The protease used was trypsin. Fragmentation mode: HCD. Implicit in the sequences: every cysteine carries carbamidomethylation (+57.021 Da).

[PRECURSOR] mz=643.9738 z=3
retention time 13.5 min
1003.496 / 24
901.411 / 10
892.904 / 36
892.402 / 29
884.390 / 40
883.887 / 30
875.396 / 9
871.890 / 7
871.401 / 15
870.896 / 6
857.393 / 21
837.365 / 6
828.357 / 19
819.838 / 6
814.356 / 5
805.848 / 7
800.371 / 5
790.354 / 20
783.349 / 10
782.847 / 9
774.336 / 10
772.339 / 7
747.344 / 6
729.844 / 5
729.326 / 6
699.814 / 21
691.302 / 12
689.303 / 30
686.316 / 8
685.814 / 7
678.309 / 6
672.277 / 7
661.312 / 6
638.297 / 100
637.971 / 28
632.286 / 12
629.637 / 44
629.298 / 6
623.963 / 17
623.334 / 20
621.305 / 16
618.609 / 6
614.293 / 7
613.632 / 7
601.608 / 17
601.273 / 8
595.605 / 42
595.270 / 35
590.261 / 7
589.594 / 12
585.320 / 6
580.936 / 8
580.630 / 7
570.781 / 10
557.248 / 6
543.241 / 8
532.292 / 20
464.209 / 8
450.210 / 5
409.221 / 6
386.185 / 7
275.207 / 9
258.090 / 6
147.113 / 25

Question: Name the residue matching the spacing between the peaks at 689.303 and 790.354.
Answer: The gap equals 101.051 and corresponds to threonine (T), which has a residue mass of 101.048.

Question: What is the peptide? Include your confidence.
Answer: [Carbamyl]-RCLSETHGEREPCKK
ID confidence: almost certain

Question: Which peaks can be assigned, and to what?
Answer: 147.113 [y1], 275.207 [y2], 532.292 [y4], 409.221 [y6++], 1003.496 [y8], 570.781 [y9++], 621.305 [y10++], 689.303 [b5], 790.354 [b6], 464.209 [b7++], 557.248 [b9++], 699.814 [b11++], 828.357 [b13++], 892.402 [b14++], 857.393 [y14-NH3++], 543.241 [b4-NH3], 672.277 [b5-NH3], 772.339 [b6-H2O], 691.302 [b11-NH3++], 819.838 [b13-NH3++], 883.887 [b14-NH3++], 661.312 [a5], 637.971 [parent-H2O+++], 638.297 [parent-NH3+++], 258.090 [int. PC], 386.185 [int. PCK], 884.390 [b14-NH3++ 13C], 892.904 [b14++ 13C]

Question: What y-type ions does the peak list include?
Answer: y1, y2, y4, y6, y8, y9 and y10.

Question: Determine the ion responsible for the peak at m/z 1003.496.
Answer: Ion: y8. m/z: 1003.496. Corresponds to the last 8 residues (GEREPCKK), charge 1+.